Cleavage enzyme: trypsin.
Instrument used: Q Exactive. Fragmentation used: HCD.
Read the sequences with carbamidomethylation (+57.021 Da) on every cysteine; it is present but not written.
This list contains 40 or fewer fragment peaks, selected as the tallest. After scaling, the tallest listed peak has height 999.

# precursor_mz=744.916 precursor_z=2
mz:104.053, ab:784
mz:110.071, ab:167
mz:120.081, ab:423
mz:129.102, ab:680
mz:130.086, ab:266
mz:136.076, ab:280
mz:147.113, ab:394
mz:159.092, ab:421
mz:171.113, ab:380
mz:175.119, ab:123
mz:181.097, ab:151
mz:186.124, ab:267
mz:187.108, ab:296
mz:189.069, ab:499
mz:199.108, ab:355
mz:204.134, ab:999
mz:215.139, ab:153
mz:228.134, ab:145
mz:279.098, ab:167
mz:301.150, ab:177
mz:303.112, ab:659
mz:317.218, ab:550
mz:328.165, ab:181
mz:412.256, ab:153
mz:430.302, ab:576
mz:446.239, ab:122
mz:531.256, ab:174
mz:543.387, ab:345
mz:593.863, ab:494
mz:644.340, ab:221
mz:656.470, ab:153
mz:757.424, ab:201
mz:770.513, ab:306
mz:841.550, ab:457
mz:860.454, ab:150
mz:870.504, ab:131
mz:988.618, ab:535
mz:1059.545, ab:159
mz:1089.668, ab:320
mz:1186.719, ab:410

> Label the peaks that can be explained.
104.05 → immonium M
120.08 → immonium F
129.10 → y1-H2O
130.09 → y1-NH3
147.11 → y1
171.11 → int. LG
181.10 → int. PT-H2O
186.12 → y2-H2O
187.11 → y2-NH3
189.07 → b2
199.11 → int. PT
204.13 → y2
228.13 → int. NI
303.11 → b3
317.22 → y3
412.26 → int. ANII
430.30 → y4
446.24 → int. FANI
531.26 → int. PTFAN
543.39 → y5
593.86 → y11(2+)
644.34 → int. PTFANI
656.47 → y6
770.51 → y7
841.55 → y8
988.62 → y9
1089.67 → y10
1186.72 → y11

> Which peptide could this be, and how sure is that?
MGNPTFANIILLGK [0.99]

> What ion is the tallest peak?
Assignment for m/z 204.134: y2, i.e. the last 2 residues (GK), charge 1+.

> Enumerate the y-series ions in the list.
y1, y2, y3, y4, y5, y6, y7, y8, y9, y10 and y11.

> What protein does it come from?
Pyruvate/ketoisovalerate oxidoreductase, catalytic domain-containing protein (Cthe_0864, A3DDR9, Acetivibrio thermocellus), residues 122 to 135.

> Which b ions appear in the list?
b2 and b3.